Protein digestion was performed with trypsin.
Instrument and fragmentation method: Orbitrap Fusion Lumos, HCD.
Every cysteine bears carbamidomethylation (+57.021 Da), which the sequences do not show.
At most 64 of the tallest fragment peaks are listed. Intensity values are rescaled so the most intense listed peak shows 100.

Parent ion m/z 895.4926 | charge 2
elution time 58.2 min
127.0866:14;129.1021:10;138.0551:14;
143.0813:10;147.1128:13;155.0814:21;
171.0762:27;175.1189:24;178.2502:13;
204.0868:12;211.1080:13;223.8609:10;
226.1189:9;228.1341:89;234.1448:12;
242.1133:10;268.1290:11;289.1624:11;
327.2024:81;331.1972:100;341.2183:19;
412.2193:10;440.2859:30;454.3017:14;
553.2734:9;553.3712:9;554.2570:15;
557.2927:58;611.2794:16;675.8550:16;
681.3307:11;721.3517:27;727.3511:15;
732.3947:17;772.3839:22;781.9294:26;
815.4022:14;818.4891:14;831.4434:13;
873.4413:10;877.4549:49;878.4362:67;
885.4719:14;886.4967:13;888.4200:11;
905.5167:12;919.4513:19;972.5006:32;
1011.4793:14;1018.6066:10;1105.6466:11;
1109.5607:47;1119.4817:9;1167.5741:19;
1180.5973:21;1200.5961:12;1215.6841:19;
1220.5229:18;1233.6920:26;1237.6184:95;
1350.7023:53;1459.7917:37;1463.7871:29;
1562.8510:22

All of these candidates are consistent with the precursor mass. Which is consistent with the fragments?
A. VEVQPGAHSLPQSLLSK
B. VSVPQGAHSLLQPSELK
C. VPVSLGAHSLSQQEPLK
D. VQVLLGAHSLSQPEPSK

D, which is VQVLLGAHSLSQPEPSK. In terms of matched b and y ions, the counts are 2 for A, 1 for B, 1 for C and 26 for D.

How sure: 99%
Ions assigned:
- y3, 331.20
- y12, 1237.62
- b2, 228.13
- b3, 327.20
- y5, 557.29
- y13, 1350.70
- y10, 1109.56
- b14, 1459.79
- y9, 972.50
- b4, 440.29
- y14, 1463.79
- b12, 1233.69
- y15++, 781.93
- y15, 1562.85
- y7, 772.38
- y11, 1180.60
- b12-H2O, 1215.68
- int QVL, 341.22
- y14++, 732.39
- y13++, 675.86
- int QVLL, 454.30
- b8, 818.49
- y8, 885.47
- b2-NH3, 211.11
- precursor-H2O++, 886.50
- y1, 147.11
- b9, 905.52
- y2, 234.14
- b11, 1105.65
- y1-H2O, 129.10
- b10, 1018.61
- int QP, 226.12
- b5, 553.37